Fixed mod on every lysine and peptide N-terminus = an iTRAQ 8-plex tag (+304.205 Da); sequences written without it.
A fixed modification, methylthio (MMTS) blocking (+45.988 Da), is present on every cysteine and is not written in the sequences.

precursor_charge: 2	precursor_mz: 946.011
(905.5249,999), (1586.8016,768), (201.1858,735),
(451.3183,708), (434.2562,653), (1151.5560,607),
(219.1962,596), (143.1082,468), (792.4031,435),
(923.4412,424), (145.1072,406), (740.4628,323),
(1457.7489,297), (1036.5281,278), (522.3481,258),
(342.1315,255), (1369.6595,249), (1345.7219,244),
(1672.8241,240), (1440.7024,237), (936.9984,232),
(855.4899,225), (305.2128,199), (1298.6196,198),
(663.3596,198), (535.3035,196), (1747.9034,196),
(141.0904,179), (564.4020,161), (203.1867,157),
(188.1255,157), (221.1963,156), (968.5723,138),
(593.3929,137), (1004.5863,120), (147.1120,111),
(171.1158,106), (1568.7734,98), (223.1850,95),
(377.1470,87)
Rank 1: ETQEMIDFAAK, 90% or ETQEMLDFAAK, 10%
The I/L forms fit the peaks equally well.
PTMs: only the fixed ones
Theoretical neutral mass: 1890.0018 Da
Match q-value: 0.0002
Precursor neutral mass: 1890.007 Da
Peak identities, taking the likeliest candidate: tag ion 305.21 | b1 434.26 | y1 451.32 | y2 522.35 | b2 535.30 | y3 593.39 | b3 663.36 | y4 740.46 | b4 792.40 | y5 855.49 | b5 923.44 | precursor-H2O^2 937.00 | y6 968.57 | b6 1036.53 | b7 1151.56 | b8 1298.62 | b9 1369.66 | b10 1440.70 | y10 1457.75

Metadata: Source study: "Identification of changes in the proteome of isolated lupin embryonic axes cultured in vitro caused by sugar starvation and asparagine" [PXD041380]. Species in the dataset: Lupinus albus and Lupinus mutabilis. Experimental condition: material: embryonic axes; time: 96 h in vitro culture; medium: Heller medium. enzyme=trypsin. For these measurements the instrument was Q Exactive.